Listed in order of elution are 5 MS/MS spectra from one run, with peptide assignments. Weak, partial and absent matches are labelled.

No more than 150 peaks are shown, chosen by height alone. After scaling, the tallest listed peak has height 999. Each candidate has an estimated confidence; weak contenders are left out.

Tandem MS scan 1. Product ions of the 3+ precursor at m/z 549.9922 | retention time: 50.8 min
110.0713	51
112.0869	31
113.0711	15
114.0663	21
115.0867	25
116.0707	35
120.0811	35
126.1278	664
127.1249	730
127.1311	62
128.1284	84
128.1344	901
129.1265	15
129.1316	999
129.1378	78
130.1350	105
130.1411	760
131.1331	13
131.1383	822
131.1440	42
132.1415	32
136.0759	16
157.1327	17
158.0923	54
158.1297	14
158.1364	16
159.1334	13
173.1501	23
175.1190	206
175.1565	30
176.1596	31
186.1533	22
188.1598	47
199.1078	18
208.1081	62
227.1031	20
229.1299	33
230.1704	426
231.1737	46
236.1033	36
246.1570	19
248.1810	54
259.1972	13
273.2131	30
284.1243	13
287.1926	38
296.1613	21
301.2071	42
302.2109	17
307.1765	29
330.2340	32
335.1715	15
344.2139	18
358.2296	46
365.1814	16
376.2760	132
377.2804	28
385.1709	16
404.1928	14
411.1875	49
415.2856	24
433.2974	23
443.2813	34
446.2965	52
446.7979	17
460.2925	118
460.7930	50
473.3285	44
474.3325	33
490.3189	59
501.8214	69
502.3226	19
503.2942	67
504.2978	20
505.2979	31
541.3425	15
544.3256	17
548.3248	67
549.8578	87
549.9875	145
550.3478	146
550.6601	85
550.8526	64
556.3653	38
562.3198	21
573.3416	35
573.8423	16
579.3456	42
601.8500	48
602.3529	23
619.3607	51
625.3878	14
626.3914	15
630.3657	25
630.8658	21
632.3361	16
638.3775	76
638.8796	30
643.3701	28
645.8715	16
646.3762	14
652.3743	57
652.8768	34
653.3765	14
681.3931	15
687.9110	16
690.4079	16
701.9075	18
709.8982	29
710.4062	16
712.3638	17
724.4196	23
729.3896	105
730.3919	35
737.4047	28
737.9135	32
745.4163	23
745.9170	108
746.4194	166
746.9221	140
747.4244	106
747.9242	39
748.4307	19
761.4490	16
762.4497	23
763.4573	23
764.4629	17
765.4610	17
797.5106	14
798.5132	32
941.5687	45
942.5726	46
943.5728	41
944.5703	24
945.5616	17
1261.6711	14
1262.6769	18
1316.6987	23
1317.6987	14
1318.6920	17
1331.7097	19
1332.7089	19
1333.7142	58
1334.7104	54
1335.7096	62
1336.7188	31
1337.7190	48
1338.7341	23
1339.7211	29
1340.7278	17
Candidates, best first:
1. [TMT6plex]-GAFGK[TMT6plex]PQ[Deamidated]GTVAR	near certain, 99%
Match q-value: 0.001 | Order not fixed by the main ion series: none
Peak identities:
112.0869 → immonium R-NH3
120.0811 → immonium F
126.1278 → reporter
127.1249 → reporter
127.1311 → reporter
128.1284 → reporter
128.1344 → reporter
129.1265 → reporter
129.1316 → reporter
129.1378 → reporter
130.1350 → reporter
130.1411 → reporter
131.1331 → reporter
131.1383 → reporter
131.1440 → reporter
132.1415 → reporter iso1
158.0923 → y1-NH3
175.1190 → y1
229.1299 → y2-NH3
230.1704 → tag ion
231.1737 → tag ion iso1
246.1570 → y2
259.1972 → a1
284.1243 → internal PQ[Deamidated]G
287.1926 → b1
330.2340 → a2
358.2296 → b2
385.1709 → internal PQ[Deamidated]GT
460.2925 → b5++
460.7930 → b5++ iso1
503.2942 → y5
504.2978 → y5 iso1
505.2979 → b3
549.9875 → prec+++
562.3198 → b4
573.3416 → b7++
573.8423 → b7++ iso1
601.8500 → b8++
602.3529 → b8++ iso1
632.3361 → y6
643.3701 → b9-H2O++
645.8715 → y10++
646.3762 → y10++ iso1
652.3743 → b9++
652.8768 → b9++ iso1
653.3765 → b9++ iso2
681.3931 → y11++
701.9075 → b10++
712.3638 → y7-NH3
729.3896 → y7
730.3919 → y7 iso1

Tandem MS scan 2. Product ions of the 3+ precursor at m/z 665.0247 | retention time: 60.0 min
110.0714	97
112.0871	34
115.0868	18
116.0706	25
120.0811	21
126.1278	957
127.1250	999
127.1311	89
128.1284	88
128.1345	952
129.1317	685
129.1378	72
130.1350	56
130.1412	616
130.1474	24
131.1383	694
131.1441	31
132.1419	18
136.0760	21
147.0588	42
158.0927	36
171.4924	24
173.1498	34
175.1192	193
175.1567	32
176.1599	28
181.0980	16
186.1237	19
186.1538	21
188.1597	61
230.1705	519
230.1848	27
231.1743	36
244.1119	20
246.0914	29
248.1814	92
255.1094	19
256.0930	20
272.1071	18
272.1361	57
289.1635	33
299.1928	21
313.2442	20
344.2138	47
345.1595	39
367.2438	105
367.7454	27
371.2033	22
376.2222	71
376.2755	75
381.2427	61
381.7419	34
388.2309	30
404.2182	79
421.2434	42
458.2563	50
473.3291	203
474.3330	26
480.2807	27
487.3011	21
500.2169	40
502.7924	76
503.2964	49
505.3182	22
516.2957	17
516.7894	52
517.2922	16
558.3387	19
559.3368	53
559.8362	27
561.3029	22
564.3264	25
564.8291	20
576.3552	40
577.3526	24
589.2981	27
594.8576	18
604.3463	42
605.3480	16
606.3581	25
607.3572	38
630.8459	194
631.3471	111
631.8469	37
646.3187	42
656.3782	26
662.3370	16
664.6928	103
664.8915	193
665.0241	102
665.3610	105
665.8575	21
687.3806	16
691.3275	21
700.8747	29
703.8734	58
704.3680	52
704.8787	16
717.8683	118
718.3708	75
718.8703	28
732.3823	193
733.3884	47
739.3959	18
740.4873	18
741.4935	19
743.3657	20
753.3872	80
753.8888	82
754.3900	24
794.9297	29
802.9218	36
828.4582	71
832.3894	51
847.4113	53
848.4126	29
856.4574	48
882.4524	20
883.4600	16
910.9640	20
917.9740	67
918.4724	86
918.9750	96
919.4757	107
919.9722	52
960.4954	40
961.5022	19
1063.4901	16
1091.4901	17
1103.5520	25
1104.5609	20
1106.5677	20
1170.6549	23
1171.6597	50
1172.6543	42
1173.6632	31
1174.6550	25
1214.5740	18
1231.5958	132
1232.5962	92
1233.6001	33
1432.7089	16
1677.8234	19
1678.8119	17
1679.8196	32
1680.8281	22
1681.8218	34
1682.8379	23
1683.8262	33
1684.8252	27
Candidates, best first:
1. [+229.1629]-C[+71.0371]K[+229.1629]PC[+71.0371]LDC[+71.0371]AVVNR via the M+1 peak	very likely, 90%
Peak identities:
112.0871 → immonium R-NH3
126.1278 → reporter
127.1250 → reporter
127.1311 → reporter
128.1284 → reporter
128.1345 → reporter
129.1317 → reporter
129.1378 → reporter
130.1350 → reporter
130.1412 → reporter
130.1474 → reporter
131.1383 → reporter
131.1441 → reporter
132.1419 → reporter iso1
158.0927 → y1-NH3
175.1192 → y1
230.1705 → tag ion
231.1743 → tag ion iso1
272.1361 → y2-NH3
289.1635 → y2
345.1595 → internal C[+71.0371]AV
371.2033 → y3-NH3
376.2222 → a1
381.2427 → b2++
381.7419 → b2++ iso1
388.2309 → y3
404.2182 → b1
487.3011 → y4
500.2169 → internal PC[+71.0371]LD
516.7894 → b4++
517.2922 → b4++ iso1
558.3387 → y5
559.3368 → y5 iso1
564.3264 → b5-H2O++
564.8291 → b5-H2O++ iso1
630.8459 → b6++
631.3471 → b6++ iso1
631.8469 → b6++ iso2
664.6928 → prec+++
665.0241 → prec+++ iso1
665.3610 → prec+++ iso2
717.8683 → b7++
718.3708 → b7++ iso1
718.8703 → b7++ iso2
732.3823 → y6
733.3884 → y6 iso1
753.3872 → b8++
753.8888 → b8++ iso1
754.3900 → b8++ iso2
794.9297 → y11++
802.9218 → b9++
847.4113 → y7
848.4126 → y7 iso1
960.4954 → y8
961.5022 → y8 iso1
1214.5740 → y10-NH3
1231.5958 → y10
1232.5962 → y10 iso1
1233.6001 → y10 iso2

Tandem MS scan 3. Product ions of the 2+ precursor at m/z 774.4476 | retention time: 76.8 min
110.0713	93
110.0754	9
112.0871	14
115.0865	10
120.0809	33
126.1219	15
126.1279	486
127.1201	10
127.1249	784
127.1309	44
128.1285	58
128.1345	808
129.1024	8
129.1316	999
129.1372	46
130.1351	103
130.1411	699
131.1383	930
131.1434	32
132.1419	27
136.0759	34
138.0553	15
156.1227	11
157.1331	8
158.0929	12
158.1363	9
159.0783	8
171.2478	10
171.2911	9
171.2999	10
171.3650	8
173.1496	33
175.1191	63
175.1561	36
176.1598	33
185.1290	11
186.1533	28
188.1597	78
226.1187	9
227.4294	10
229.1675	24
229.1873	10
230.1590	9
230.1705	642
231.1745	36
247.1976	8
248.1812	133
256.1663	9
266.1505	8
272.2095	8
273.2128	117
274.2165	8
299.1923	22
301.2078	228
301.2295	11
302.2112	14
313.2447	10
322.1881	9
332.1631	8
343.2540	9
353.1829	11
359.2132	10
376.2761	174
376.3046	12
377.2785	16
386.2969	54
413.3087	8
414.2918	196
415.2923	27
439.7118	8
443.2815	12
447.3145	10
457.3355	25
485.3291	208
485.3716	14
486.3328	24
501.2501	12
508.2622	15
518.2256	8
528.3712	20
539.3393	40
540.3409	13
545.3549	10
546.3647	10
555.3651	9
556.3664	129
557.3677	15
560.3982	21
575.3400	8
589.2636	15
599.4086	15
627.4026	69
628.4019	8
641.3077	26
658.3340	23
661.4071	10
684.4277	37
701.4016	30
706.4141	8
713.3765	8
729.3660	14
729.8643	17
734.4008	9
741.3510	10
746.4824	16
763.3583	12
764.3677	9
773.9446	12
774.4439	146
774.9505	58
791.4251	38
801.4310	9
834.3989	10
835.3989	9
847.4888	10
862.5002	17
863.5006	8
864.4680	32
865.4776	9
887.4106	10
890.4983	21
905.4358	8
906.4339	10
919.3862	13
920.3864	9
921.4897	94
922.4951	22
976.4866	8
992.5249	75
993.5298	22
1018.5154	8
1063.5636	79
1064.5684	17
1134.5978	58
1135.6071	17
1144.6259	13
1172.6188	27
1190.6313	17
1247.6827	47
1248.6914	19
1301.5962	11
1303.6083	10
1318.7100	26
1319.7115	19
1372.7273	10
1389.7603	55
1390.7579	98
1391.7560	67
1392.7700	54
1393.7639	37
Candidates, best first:
1. [TMT6plex]-ALAAAGYD[Dehydrated]VEK[TMT6plex]	toss-up, 60%
2. [TMT6plex]-ALAAAGYDVE[Dehydrated]K[TMT6plex]	long shot, 25%
Peak identities (top candidate):
126.1219 → reporter
126.1279 → reporter
127.1201 → reporter
127.1249 → reporter
127.1309 → reporter
128.1285 → reporter
128.1345 → reporter
129.1316 → reporter
129.1372 → reporter
130.1351 → reporter
130.1411 → reporter
131.1383 → reporter
131.1434 → reporter
132.1419 → reporter iso1
136.0759 → immonium Y
157.1331 → internal LA-CO
185.1290 → internal LA
230.1705 → tag ion
231.1745 → tag ion iso1
256.1663 → internal LAA
273.2128 → a1
274.2165 → a1 iso1
301.2078 → b1
302.2112 → b1 iso1
376.2761 → y1
377.2785 → y1 iso1
386.2969 → a2
414.2918 → b2
415.2923 → b2 iso1
457.3355 → a3
485.3291 → b3
486.3328 → b3 iso1
528.3712 → a4
556.3664 → b4
557.3677 → b4 iso1
599.4086 → a5
627.4026 → b5
628.4019 → b5 iso1
684.4277 → b6
701.4016 → y4
774.4439 → prec++
774.9505 → prec++ iso1
847.4888 → b7
864.4680 → y5
865.4776 → y5 iso1
921.4897 → y6
922.4951 → y6 iso1
992.5249 → y7
993.5298 → y7 iso1
1063.5636 → y8
1064.5684 → y8 iso1
1134.5978 → y9
1135.6071 → y9 iso1
1144.6259 → a10
1172.6188 → b10
1247.6827 → y10
1248.6914 → y10 iso1

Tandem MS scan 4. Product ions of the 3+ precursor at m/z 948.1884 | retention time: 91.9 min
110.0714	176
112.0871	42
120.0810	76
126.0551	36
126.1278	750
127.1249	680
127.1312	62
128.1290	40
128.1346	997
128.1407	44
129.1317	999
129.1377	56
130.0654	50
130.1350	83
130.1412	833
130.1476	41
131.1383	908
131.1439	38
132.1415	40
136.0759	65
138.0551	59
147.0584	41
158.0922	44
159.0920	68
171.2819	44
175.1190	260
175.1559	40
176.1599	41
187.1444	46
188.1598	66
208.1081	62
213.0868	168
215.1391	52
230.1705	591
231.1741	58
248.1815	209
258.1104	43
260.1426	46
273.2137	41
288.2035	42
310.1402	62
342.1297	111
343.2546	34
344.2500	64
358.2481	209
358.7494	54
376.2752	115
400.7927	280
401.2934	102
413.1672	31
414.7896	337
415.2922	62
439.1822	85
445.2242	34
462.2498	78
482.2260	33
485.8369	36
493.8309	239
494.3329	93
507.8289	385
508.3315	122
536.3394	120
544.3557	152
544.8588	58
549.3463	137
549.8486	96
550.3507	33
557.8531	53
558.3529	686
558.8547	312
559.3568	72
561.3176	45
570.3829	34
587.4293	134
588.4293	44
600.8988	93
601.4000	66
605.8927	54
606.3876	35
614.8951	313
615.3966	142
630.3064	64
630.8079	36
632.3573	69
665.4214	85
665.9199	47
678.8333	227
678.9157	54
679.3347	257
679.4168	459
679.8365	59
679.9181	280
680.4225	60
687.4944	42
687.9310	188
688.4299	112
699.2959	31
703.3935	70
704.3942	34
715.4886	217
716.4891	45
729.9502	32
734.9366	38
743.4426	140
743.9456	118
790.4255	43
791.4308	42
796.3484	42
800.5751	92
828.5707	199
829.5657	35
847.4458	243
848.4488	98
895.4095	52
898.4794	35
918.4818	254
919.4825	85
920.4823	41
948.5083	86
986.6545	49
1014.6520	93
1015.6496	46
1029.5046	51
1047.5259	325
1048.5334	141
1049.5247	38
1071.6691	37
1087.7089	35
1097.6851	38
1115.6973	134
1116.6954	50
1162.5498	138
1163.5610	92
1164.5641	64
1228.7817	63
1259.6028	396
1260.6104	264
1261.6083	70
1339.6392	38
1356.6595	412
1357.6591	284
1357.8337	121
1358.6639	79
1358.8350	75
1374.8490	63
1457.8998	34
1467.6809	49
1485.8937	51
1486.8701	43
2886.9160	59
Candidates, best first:
1. [+229.1629]-K[+229.1629]QIWTLEQPPDEAGSAAVC[+71.0371]LR via the M+1 peak	very likely, 90%
Peak identities:
112.0871 → immonium R-NH3
126.1278 → reporter
127.1249 → reporter
127.1312 → reporter
128.1290 → reporter
128.1346 → reporter
128.1407 → reporter
129.1317 → reporter
129.1377 → reporter
130.1350 → reporter
130.1412 → reporter
130.1476 → reporter
131.1383 → reporter
131.1439 → reporter
132.1415 → reporter iso1
158.0922 → y1-NH3
159.0920 → immonium W
175.1190 → y1
187.1444 → internal TL-CO
213.0868 → internal PD
215.1391 → internal TL
230.1705 → tag ion
231.1741 → tag ion iso1
258.1104 → internal EQ
288.2035 → y2
310.1402 → internal PPD
342.1297 → internal PDE
358.2481 → b2++
358.7494 → b2++ iso1
413.1672 → internal PDEA
414.7896 → b3++
415.2922 → b3++ iso1
439.1822 → internal PPDE
445.2242 → y3-NH3
462.2498 → y3
507.8289 → b4++
508.3315 → b4++ iso1
549.3463 → b5-H2O++
549.8486 → b5-H2O++ iso1
550.3507 → b5-H2O++ iso2
558.3529 → b5++
558.8547 → b5++ iso1
559.3568 → b5++ iso2
561.3176 → y4
587.4293 → b1
588.4293 → b1 iso1
605.8927 → b6-H2O++
614.8951 → b6++
615.3966 → b6++ iso1
630.3064 → y12++
630.8079 → y12++ iso1
632.3573 → y5
678.8333 → y13++
679.3347 → y13++ iso1
679.4168 → b7++
679.8365 → y13++ iso2
679.9181 → b7++ iso1
680.4225 → b7++ iso2
687.4944 → a2
703.3935 → y6
704.3942 → y6 iso1
715.4886 → b2
716.4891 → b2 iso1
734.9366 → b8-NH3++
743.4426 → b8++
743.9456 → b8++ iso1
790.4255 → y7
791.4308 → y7 iso1
800.5751 → a3
828.5707 → b3
847.4458 → y8
848.4488 → y8 iso1
918.4818 → y9
919.4825 → y9 iso1
920.4823 → y9 iso2
986.6545 → a4
1014.6520 → b4
1015.6496 → b4 iso1
1047.5259 → y10
1048.5334 → y10 iso1
1087.7089 → a5
1097.6851 → b5-H2O
1115.6973 → b5
1116.6954 → b5 iso1
1162.5498 → y11
1163.5610 → y11 iso1
1164.5641 → y11 iso2
1228.7817 → b6
1259.6028 → y12
1260.6104 → y12 iso1
1261.6083 → y12 iso2
1339.6392 → y13-NH3
1356.6595 → y13
1357.6591 → y13 iso1
1357.8337 → b7
1358.6639 → y13 iso2
1358.8350 → b7 iso1
1467.6809 → y14-NH3
1485.8937 → b8

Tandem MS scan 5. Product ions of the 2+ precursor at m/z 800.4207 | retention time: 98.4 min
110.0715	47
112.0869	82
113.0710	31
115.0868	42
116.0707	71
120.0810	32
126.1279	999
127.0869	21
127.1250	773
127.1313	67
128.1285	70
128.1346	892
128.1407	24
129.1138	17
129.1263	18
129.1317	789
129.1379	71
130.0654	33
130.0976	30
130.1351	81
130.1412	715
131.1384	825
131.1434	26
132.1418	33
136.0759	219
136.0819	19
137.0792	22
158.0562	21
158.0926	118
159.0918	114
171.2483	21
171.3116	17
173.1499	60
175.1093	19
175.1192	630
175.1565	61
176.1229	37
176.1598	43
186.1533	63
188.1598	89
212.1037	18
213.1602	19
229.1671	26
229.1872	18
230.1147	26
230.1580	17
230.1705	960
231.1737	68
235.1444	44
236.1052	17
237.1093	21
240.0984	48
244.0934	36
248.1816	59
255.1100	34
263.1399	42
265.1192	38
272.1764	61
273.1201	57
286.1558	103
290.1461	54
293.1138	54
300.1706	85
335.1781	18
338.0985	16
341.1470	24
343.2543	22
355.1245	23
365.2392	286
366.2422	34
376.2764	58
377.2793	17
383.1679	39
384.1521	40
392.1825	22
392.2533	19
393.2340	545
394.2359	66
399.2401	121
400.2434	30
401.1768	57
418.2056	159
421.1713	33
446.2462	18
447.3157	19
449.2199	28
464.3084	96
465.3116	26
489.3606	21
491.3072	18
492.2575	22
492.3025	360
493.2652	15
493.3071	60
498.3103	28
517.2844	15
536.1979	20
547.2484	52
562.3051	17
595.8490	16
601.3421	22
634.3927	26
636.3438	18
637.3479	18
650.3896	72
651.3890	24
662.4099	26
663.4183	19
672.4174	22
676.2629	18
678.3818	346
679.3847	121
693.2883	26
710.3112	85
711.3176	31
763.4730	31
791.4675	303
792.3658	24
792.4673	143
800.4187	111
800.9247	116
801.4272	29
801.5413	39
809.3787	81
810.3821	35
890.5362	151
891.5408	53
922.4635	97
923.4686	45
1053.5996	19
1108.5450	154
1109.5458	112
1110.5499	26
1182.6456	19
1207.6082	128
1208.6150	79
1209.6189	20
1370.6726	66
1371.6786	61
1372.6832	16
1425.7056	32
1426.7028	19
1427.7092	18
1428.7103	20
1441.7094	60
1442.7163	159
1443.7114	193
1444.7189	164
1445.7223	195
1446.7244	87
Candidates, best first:
1. [TMT6plex]-YVWLVYEQDR	near certain, 99%
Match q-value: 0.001 | Order not fixed by the main ion series: none
Peak identities:
112.0869 → immonium R-NH3
126.1279 → reporter
127.1250 → reporter
127.1313 → reporter
128.1285 → reporter
128.1346 → reporter
128.1407 → reporter
129.1138 → immonium R
129.1263 → reporter
129.1317 → reporter
129.1379 → reporter
130.1351 → reporter
130.1412 → reporter
131.1384 → reporter
131.1434 → reporter
132.1418 → reporter iso1
136.0759 → immonium Y
137.0792 → immonium Y iso1
158.0926 → y1-NH3
159.0918 → immonium W
175.1192 → y1
176.1229 → y1 iso1
213.1602 → internal LV
230.1705 → tag ion
231.1737 → tag ion iso1
235.1444 → internal VY-CO
244.0934 → internal QD
263.1399 → internal VY
265.1192 → internal YE-CO
272.1764 → internal WL-CO
273.1201 → y2-NH3
286.1558 → internal VW
290.1461 → y2
293.1138 → internal YE
300.1706 → internal WL
365.2392 → a1
366.2422 → a1 iso1
392.1825 → internal VYE
393.2340 → b1
394.2359 → b1 iso1
399.2401 → internal VWL
400.2434 → internal VWL iso1
401.1768 → y3-NH3
418.2056 → y3
421.1713 → internal YEQ
464.3084 → a2
465.3116 → a2 iso1
492.3025 → b2
493.3071 → b2 iso1
498.3103 → internal VWLV
536.1979 → internal YEQD
547.2484 → y4
562.3051 → internal WLVY
650.3896 → a3
651.3890 → a3 iso1
678.3818 → b3
679.3847 → b3 iso1
693.2883 → y5-NH3
710.3112 → y5
711.3176 → y5 iso1
763.4730 → a4
791.4675 → b4
792.4673 → b4 iso1
800.4187 → prec++
800.9247 → prec++ iso1
801.4272 → prec++ iso2
809.3787 → y6
810.3821 → y6 iso1
890.5362 → b5
891.5408 → b5 iso1
922.4635 → y7
923.4686 → y7 iso1
1053.5996 → b6
1108.5450 → y8
1109.5458 → y8 iso1
1110.5499 → y8 iso2
1182.6456 → b7
1207.6082 → y9
1208.6150 → y9 iso1
1209.6189 → y9 iso2

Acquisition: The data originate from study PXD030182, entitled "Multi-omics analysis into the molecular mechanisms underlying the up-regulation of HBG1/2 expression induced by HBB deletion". The sample originates from Homo sapiens. Experimental condition: strain: HUDEP2; material: cells; mixed conditions: wild type and HBB knockout. The enzyme used for digestion was trypsin. The peptide ions were fragmented by HCD; the mass spectrometer was LTQ Orbitrap.